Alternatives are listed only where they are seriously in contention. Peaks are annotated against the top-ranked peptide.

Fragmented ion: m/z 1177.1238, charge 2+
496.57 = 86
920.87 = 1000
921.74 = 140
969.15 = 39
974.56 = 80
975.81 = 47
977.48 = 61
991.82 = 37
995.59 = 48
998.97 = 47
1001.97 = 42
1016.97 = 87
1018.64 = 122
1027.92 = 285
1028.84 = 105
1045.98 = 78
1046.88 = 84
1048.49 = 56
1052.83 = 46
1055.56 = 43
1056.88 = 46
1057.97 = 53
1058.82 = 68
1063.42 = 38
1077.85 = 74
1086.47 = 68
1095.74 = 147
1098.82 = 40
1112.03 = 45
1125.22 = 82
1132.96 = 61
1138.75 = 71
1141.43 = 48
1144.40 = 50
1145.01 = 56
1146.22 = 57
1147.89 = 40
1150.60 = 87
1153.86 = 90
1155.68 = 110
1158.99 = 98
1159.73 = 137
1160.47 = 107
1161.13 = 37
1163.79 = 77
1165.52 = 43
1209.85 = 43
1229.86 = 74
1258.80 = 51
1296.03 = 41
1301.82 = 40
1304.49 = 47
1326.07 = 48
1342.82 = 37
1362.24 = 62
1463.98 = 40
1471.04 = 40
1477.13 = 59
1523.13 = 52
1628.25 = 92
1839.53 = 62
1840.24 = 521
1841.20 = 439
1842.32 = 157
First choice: none found

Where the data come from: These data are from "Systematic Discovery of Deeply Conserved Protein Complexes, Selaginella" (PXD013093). Taxon: Selaginella moellendorffii. The protease here was trypsin. The spectra were recorded on Orbitrap Fusion Lumos. Fragments were measured at unit resolution, so match them within 0.5 m/z.